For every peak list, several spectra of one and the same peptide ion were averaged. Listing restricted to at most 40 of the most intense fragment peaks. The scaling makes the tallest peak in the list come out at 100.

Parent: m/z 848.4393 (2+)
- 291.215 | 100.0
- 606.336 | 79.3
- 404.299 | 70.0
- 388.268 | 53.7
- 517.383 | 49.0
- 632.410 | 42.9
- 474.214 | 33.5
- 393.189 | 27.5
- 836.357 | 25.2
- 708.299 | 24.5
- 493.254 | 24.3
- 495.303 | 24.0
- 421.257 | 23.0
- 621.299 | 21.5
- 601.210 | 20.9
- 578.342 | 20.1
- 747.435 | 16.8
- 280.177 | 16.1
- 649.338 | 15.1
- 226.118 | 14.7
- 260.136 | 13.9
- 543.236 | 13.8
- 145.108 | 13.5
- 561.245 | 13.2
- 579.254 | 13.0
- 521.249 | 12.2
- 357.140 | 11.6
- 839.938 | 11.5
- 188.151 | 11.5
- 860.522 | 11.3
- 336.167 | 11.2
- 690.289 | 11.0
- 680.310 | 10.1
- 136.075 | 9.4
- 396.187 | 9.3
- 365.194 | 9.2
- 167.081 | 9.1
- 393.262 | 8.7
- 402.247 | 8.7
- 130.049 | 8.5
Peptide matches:
1. [iTRAQ4plex]-DMTSEQLDDILK[iTRAQ4plex] (99%)
Molecular formula: C66[13C]6H122N16[15N]2O26S
Intensity explained: 49%
Cleavages seen: 9 of 11
Explained peaks: cleaved tag = 145.108, b1 = 260.136, y1 = 291.215, y2 = 404.299, b3-H2O = 474.214, y3 = 517.383, b4-H2O = 561.245, b4 = 579.254, y4 = 632.410, a5 = 680.310, b5-H2O = 690.289, b5 = 708.299, y5 = 747.435, b6 = 836.357, y6 = 860.522

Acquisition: The sample was obtained from Plasmodium falciparum. Fragment ions were generated by HCD.